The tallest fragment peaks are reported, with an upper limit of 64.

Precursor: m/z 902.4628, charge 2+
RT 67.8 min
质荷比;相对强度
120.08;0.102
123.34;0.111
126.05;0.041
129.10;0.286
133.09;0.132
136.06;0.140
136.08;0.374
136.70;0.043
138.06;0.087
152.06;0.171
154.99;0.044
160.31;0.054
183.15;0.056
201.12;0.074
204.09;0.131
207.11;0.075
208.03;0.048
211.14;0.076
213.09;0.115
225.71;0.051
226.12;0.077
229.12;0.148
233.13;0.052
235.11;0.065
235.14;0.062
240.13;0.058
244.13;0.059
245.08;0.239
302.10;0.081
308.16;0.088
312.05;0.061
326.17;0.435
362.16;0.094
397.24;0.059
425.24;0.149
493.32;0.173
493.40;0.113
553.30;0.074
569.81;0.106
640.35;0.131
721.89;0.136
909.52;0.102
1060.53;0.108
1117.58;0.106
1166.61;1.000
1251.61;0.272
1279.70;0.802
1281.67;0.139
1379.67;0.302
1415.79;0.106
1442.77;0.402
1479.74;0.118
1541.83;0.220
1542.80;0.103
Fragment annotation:
136.08  Y immonium
183.15  internal-PL-CO
201.12  internal-SL
211.14  internal-PL
213.09  b2
229.12  internal-VE
245.08  y2-H2O
308.16  b3-H2O
326.17  b3
362.16  y3
397.24  a4
425.24  b4
553.30  b5
640.35  b11++
721.89  b12++
909.52  b8
1166.61  b10
1251.61  y10
1279.70  b11
1379.67  y11
1442.77  b12
1541.83  b13
Suggested sequence: DPLVQSLRQELYVED
ID confidence: 0.99
PTMs: none; Elemental formula: C79H126N20O28; Precursor mass error: +3.3 ppm; Protein match: Lanosterol synthase (LSS, P48449); Position in protein: 253-267; Residues whose order the peaks leave open: D1-P2, S6-R8, Q9-E10, E14-D15

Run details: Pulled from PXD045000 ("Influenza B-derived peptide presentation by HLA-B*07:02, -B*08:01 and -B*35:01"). The sample was taken from Homo sapiens. Experimental condition: strain: C1R.B*35:01; material: B-lymphoblastoid cells; genotype: transfected with HLA-B*35:01; treatment: uninfected; extract: HLA class I peptides immunopurified with W6/32 antibody; fraction: pool 9. A protease was not used on the sample before the peptides were measured. The experiment used Q Exactive as its mass spectrometer.